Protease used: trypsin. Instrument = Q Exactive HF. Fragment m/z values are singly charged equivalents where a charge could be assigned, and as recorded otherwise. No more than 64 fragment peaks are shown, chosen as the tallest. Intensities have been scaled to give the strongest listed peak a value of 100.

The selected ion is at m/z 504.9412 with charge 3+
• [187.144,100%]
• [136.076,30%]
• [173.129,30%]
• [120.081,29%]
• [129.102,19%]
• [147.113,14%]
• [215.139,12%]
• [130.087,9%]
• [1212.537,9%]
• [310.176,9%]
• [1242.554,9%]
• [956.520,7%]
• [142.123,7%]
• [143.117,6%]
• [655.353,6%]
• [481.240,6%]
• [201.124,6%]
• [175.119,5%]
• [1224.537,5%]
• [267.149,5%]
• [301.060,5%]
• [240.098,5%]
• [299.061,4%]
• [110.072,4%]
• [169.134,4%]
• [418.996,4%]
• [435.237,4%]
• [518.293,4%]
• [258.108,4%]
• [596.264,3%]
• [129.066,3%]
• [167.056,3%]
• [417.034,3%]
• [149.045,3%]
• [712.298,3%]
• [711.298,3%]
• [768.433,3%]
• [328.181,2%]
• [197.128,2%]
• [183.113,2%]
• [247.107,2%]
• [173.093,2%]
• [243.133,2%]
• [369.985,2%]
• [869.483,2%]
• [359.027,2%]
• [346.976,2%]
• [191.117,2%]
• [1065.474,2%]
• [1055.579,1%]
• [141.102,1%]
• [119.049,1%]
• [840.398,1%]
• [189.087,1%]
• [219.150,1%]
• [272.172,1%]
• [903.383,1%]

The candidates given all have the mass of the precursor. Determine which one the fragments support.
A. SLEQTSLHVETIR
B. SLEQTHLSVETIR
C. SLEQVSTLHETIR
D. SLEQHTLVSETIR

SLEQVSTLHETIR (C). For the b and y ions, the match counts are 4 for A, 4 for B, 10 for C and 4 for D.

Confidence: 0.99
Ions assigned: Imm-H 110.072, a2 173.129, y1 175.119, b2-H2O 183.113, b2 201.124, y5 2+ 328.181, y7 2+ 435.237, y4 518.293, y5 655.353, y6 768.433, y7 869.483, y8 956.520, y9 1055.579